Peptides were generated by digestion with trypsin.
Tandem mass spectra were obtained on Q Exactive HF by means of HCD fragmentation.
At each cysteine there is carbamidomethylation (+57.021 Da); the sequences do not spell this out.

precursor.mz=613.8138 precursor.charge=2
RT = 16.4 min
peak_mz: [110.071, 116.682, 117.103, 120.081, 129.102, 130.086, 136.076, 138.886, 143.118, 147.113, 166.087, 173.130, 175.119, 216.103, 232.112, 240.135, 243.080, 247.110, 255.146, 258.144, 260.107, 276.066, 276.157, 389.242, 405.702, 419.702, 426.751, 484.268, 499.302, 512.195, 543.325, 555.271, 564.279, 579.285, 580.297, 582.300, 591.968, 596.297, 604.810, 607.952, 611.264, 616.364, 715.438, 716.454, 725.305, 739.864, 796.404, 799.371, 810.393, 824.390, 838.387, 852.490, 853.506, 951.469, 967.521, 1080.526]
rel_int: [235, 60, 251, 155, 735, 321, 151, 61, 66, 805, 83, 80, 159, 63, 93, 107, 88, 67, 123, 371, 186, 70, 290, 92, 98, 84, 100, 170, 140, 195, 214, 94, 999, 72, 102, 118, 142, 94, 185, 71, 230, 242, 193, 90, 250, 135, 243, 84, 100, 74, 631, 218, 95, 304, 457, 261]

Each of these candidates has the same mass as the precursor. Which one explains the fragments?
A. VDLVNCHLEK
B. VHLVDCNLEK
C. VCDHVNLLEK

C fits best. Counting the matched b and y ions gives 8 for A, 8 for B and 18 for C.

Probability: 99%
Ions assigned:
147.113,y1 +K
276.157,y2 +E
389.242,y3 +L
616.364,y5 +NL
715.438,y6 +V
852.490,y7 +H
426.751,y7++
967.521,y8 +D
484.268,y8++
564.279,y9++ +C
260.107,b2 +VC
512.195,b4 +DH
611.264,b5 +V
725.305,b6 +N
838.387,b7 +L
419.702,b7++
951.469,b8 +L
1080.526,b9 +E
129.102,y1-H2O
130.086,y1-NH3
258.144,y2-H2O
555.271,y9-H2O++
232.112,a2
810.393,a7
604.810,precursor-H2O++
276.066,internal-CD
110.071,imm. H